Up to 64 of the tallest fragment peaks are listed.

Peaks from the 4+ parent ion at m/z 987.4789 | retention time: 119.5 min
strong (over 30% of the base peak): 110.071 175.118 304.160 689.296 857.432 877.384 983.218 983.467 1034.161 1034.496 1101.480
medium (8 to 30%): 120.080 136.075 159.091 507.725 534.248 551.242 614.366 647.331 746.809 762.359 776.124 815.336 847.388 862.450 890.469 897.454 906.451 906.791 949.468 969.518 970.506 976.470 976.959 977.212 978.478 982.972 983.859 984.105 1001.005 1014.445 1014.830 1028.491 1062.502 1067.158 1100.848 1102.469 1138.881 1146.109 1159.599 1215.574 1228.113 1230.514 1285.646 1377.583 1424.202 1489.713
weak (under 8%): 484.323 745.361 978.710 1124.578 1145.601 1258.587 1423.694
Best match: FSQGLAQDPTTRRIWFGIATAHDFESHDDITEER
Confidence: fairly confident, 90%
Mods: none; Molecular formula: C173H256N50O57; Precursor error: +4.9 ppm; Bonds covered: 13 of 33; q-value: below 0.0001; Measured neutral mass: 3945.886 Da
Interpreted peaks:
110.071: H immonium
120.080: F immonium
159.091: W immonium
175.118: y1
304.160: y2
507.725: y8++
534.248: y4
551.242: y9++
647.331: y5
689.296: y11++
746.809: y12++
762.359: y6
815.336: y13++
847.388: b8
857.432: b23+++
877.384: y7
906.451: b24+++
906.791: b24+++ isotope
949.468: b25+++
978.478: b26+++
982.972: precursor-H2O++++
983.218: precursor-NH3++++
983.467: precursor-NH3++++ isotope
1014.445: y8
1034.161: y26+++
1034.496: y26+++ isotope
1062.502: b28+++
1100.848: b29+++
1101.480: y9
1159.599: b21++
1230.514: y10
1285.646: b23++
1377.583: y11
1423.694: b25++
1424.202: b25++ isotope

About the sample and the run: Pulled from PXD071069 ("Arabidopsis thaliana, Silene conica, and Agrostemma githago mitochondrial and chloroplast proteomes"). The study asks how loss of mitochondrial tRNA and ribosomal protein genes has reshaped the mitochondrial translation machinery, by comparing proteomes of purified mitochondria, purified chloroplasts and total leaf tissue across flowering plants with different mitochondrial gene content. Two biological replicates were taken per species and sample type. This subset holds the Arabidopsis thaliana purified chloroplast replicates. The sample: organism: Arabidopsis thaliana; strain: Col-0; material: purified chloroplasts from rosette leaves; time: about 9 weeks after sowing; medium: potting mix, short day (10 h light); extract: PreOmics iST lysis, S-trap tryptic digest. Digestion: trypsin. Tandem mass spectra were obtained on Q Exactive HF by means of HCD fragmentation.